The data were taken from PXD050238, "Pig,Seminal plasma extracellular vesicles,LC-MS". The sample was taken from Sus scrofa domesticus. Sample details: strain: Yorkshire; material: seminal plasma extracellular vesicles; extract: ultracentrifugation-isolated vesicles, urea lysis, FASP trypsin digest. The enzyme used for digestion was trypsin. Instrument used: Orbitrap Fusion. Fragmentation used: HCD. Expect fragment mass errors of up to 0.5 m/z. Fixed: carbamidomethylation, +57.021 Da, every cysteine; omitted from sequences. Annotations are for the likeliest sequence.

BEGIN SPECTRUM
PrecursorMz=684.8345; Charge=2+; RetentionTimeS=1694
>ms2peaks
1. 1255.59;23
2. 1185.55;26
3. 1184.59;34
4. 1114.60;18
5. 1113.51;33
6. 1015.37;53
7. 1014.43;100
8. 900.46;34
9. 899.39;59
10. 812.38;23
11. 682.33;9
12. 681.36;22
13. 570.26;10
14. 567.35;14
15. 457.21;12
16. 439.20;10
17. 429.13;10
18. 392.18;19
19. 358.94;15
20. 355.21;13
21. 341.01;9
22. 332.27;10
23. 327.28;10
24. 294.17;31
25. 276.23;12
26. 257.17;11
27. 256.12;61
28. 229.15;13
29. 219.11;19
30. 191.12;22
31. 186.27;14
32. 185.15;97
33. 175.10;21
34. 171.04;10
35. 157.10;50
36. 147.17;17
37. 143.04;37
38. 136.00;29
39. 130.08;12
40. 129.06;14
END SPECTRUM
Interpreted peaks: y1 +R at 175.10; y2 +T at 276.23; y3 +Y at 439.20; y4 +Q at 567.35; y5 +N at 681.36; y6 +M at 812.38; y7 +S at 899.39; y8 +D at 1014.43; y9 +V at 1113.51; y10 +A at 1184.59; y11 +A at 1255.59; b2 +IA at 185.15; b3 +A at 256.12; b4 +V at 355.21; a2 at 157.10; a4 at 327.28; Y immonium at 136.00; y5 isotope at 682.33; y7 isotope at 900.46; y8 isotope at 1015.37; y9 isotope at 1114.60; y10 isotope at 1185.55
Ranked matches:
1. IAAVDSMNQYTR [high]
Chemical formula: C57H93N17O20S | Backbone bonds with an ion: 11 of 11 | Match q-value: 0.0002 | Order taken from the database: none